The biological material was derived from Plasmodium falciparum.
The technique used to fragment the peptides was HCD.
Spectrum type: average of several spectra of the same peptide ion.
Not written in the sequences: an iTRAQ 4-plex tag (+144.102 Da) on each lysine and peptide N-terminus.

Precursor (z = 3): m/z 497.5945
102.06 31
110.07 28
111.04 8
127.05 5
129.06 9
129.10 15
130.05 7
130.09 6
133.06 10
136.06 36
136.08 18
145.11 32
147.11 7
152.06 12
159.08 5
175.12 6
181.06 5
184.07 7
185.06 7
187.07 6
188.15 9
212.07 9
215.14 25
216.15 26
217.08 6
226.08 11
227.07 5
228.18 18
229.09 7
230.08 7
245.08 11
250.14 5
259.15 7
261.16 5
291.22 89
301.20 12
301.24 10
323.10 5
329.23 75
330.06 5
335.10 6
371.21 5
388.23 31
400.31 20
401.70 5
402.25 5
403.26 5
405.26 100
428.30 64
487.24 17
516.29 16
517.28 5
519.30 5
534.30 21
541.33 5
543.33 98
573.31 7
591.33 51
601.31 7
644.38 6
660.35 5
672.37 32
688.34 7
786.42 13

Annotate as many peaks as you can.
291.22 (y1), 405.26 (y2), 534.30 (y3), 591.33 (y4), 216.15 (b1), 329.23 (b2), 428.30 (b3), 543.33 (b4), 672.37 (b5), 786.42 (b6), 388.23 (y2-NH3), 516.29 (y3-H2O), 573.31 (y4-H2O), 688.34 (y5-NH3), 401.70 (y6-NH3 2+), 188.15 (a1), 301.24 (a2), 400.31 (a3), 644.38 (a5), 159.08 (internal GE-CO), 187.07 (internal GE), 217.08 (internal DE-CO), 227.07 (internal DE-H2O), 229.09 (internal NN), 245.08 (internal DE), 102.06 (imm(E)), 145.11 (tag ion)

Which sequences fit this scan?
* ALVDENNGENK: 99%

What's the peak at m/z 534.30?
At m/z 534.30: y3, corresponding to the last 3 residues (ENK), charge 1+.